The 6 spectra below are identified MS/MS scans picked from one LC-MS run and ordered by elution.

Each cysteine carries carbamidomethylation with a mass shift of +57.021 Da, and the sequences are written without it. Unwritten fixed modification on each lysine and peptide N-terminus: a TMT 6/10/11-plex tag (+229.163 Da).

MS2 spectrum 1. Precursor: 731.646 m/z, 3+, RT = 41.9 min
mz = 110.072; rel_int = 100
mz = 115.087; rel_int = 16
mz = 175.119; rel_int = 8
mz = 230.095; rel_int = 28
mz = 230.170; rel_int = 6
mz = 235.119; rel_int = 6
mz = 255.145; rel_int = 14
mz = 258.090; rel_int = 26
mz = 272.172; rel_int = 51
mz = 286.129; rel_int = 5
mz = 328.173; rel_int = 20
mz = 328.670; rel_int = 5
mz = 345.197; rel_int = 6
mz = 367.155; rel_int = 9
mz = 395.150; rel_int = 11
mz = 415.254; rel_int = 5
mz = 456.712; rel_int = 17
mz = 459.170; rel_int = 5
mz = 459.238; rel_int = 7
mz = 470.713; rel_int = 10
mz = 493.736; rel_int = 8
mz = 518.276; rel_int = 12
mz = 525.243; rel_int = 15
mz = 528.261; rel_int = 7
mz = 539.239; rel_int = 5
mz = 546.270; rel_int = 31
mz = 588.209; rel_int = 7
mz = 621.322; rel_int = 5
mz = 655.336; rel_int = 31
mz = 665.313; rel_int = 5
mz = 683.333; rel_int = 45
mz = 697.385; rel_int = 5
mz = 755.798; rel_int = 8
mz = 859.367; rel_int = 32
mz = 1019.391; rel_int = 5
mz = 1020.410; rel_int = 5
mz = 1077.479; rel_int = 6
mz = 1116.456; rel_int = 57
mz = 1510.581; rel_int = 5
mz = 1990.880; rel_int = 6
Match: DNSHPCHPCPSCNEPR (high)
Modified residues: only the fixed ones
Monoisotopic mass: 2191.9149 Da
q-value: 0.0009
Neutral mass: 2191.916 Da
Order not shown by the fragments: P5-C6, P10-E14
Annotated peaks: y1 (175.119); y2 (272.172); y7 (859.367); y8 (1019.391); y9 (1116.456); y12 (1510.581); y12^2 (755.798); b1 (345.197); b2 (459.238); b3 (546.270); b4 (683.333); b6^2 (470.713); b7 (1077.479); b7^2 (539.239); y2-NH3 (255.145); b3-H2O (528.261); b4-H2O (665.313); a3 (518.276); a4 (655.336); internal-PC-CO (230.095); internal-HP (235.119); internal-PC (258.090); internal-HPC (395.150); internal-PSCNE (588.209); imm. H (110.072); intact tag (230.170)

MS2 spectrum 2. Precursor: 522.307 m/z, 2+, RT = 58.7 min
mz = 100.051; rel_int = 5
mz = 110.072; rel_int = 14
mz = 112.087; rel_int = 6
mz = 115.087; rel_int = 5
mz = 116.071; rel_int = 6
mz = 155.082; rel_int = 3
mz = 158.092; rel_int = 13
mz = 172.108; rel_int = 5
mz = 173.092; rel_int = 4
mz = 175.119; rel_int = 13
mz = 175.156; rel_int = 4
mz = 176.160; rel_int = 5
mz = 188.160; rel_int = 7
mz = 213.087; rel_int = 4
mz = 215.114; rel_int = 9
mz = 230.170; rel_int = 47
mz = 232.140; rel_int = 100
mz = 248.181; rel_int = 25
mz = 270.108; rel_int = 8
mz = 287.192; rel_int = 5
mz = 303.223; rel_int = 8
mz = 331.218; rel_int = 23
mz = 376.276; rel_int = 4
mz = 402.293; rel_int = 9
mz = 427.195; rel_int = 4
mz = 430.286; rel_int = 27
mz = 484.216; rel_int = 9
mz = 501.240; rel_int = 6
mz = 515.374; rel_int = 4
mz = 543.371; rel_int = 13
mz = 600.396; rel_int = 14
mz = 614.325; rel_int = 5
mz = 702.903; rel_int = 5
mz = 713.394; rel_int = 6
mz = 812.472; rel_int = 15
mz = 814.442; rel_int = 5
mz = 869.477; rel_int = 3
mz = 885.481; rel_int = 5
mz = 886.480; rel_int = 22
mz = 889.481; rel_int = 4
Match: TVIGPDGR (high)
Modified residues: only the fixed ones
Monoisotopic mass: 1042.5974 Da
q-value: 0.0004
Neutral mass: 1042.599 Da
Order not shown by the fragments: P5-D6
Annotated peaks: y1 (175.119); y2 (232.140); y5 (501.240); y6 (614.325); y7 (713.394); b1 (331.218); b2 (430.286); b3 (543.371); b4 (600.396); b6 (812.472); y1-NH3 (158.092); y2-NH3 (215.114); y4-NH3 (427.195); y5-NH3 (484.216); a1 (303.223); a2 (402.293); a3 (515.374); internal-GP (155.082); internal-PD (213.087); internal-GPD (270.108); imm. R-NH3 (112.087); intact tag (230.170)

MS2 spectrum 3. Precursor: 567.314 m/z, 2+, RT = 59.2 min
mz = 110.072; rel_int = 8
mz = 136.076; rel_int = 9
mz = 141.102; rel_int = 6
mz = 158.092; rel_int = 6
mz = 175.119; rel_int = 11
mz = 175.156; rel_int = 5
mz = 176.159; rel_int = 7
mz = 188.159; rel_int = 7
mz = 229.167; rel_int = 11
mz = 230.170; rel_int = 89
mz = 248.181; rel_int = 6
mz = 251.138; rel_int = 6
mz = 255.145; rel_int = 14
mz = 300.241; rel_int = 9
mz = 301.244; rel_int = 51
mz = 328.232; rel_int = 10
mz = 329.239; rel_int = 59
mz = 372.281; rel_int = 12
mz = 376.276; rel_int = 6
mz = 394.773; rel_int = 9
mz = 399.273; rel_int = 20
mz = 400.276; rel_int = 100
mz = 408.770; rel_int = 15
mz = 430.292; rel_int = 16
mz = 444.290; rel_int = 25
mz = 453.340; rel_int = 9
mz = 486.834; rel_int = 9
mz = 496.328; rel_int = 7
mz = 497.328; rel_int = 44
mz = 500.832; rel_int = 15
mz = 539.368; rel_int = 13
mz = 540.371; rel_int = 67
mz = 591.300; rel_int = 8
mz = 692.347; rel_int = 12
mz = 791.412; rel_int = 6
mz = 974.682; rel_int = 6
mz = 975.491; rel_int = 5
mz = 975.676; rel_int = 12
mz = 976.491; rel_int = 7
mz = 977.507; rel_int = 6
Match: TMETVAPR (fairly high)
Modified residues: only the fixed ones
Monoisotopic mass: 1132.6113 Da
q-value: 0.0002
Neutral mass: 1132.613 Da
Order not shown by the fragments: T1-E3, A6-P7
Annotated peaks: y1 (175.119); b3 (591.300); b4 (692.347); b5 (791.412); y1-NH3 (158.092); y2-NH3 (255.145); intact tag (230.170)

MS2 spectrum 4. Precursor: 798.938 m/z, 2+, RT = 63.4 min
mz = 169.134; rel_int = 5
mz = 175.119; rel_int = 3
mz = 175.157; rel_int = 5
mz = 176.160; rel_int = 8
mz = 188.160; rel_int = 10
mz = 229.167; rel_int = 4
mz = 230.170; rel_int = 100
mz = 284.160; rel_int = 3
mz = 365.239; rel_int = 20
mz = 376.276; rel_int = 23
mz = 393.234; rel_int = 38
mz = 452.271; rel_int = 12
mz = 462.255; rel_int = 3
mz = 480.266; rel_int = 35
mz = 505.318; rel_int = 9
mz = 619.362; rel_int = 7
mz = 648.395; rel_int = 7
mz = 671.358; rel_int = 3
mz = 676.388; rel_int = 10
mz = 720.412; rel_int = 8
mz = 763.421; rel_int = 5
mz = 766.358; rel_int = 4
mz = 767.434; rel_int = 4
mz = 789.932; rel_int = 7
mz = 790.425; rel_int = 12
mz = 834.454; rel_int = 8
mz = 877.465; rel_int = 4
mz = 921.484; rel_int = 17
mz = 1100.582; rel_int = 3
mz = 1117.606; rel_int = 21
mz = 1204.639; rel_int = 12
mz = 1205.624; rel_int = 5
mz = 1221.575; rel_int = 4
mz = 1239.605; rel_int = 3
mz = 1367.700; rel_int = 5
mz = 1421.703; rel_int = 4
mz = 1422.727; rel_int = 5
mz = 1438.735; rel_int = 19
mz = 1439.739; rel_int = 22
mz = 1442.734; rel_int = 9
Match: YSPVSNTNEK (high)
Modified residues: only the fixed ones
Monoisotopic mass: 1595.8561 Da
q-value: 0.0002
Species: Canis lupus
Neutral mass: 1595.861 Da
Order not shown by the fragments: P3-V4
Annotated peaks: y1 (376.276); y2 (505.318); y3 (619.362); y4 (720.412); y5 (834.454); y6 (921.484); y8 (1117.606); y9 (1204.639); b1 (393.234); b2 (480.266); b4 (676.388); b5 (763.421); b6 (877.465); y8-NH3 (1100.582); b2-H2O (462.255); a1 (365.239); a2 (452.271); a4 (648.395); precursor-H2O^2 (789.932); precursor-NH3^2 (790.425); internal-SPV (284.160); intact tag (230.170)

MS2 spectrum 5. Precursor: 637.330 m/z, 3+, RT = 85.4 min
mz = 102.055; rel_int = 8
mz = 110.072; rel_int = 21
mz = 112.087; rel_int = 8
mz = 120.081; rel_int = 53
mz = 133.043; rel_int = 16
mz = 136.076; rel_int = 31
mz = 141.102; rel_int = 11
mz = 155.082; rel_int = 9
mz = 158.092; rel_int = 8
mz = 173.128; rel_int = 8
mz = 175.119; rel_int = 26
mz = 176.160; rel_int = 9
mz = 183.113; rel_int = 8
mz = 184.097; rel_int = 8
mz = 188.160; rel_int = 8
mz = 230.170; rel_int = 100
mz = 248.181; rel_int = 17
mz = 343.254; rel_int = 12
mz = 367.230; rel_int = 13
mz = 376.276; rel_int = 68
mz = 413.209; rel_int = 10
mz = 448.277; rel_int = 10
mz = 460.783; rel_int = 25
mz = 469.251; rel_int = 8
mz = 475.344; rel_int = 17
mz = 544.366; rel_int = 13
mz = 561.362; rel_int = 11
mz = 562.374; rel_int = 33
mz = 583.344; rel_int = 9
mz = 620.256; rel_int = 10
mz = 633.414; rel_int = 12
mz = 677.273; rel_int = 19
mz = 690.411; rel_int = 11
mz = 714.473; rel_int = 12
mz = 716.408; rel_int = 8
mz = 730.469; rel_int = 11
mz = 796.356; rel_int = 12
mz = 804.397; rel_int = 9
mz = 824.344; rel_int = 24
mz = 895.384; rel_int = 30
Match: CDDGFAIDGPASVK (high)
Modified residues: only the fixed ones
Monoisotopic mass: 1908.9657 Da
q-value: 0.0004
Species: Canis lupus
Neutral mass: 1908.968 Da
Order not shown by the fragments: C1-D3, I7-G9
Annotated peaks: y1 (376.276); y2 (475.344); y3 (562.374); y4 (633.414); y5 (730.469); b3 (620.256); b4 (677.273); b5 (824.344); b6 (895.384); y3-H2O (544.366); imm. F (120.081); imm. C(cam) (133.043); intact tag (230.170)

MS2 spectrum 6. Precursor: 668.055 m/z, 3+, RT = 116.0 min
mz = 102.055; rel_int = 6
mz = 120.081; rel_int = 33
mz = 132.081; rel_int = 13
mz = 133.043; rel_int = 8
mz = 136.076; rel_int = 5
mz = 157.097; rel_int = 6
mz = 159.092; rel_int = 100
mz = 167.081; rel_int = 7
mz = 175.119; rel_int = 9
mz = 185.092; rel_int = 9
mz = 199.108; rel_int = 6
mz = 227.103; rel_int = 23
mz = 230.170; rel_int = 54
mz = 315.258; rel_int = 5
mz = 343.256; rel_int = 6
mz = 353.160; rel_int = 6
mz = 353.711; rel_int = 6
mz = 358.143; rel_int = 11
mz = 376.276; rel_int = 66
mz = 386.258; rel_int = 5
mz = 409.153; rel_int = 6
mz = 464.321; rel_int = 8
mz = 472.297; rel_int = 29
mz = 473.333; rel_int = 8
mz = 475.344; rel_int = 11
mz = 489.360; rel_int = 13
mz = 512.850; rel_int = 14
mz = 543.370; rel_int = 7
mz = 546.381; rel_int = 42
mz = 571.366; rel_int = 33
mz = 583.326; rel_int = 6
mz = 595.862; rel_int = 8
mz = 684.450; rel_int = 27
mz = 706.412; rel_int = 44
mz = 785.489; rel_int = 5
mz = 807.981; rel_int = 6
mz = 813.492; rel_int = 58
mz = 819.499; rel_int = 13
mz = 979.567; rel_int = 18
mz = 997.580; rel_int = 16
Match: LEVLEPSWLCGLK (high)
Modified residues: only the fixed ones
Monoisotopic mass: 2001.1375 Da
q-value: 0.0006
Neutral mass: 2001.143 Da
Order not shown by the fragments: P6-S7
Annotated peaks: y1 (376.276); y2 (489.360); y3 (546.381); y4 (706.412); y4^2 (353.711); y5 (819.499); b1 (343.256); b2 (472.297); b3 (571.366); b4 (684.450); b5 (813.492); b7 (997.580); b7-H2O (979.567); a1 (315.258); a3 (543.370); internal-PS-CO (157.097); internal-PS-H2O (167.081); internal-PS (185.092); internal-EP-CO (199.108); internal-EP (227.103); imm. E (102.055); imm. C(cam) (133.043); imm. W (159.092); intact tag (230.170)

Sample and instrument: Taxonomy: Canis lupus familiaris. Recorded for this sample: material: blood plasma. Cleaved with trypsin. Measured on Q Exactive Plus.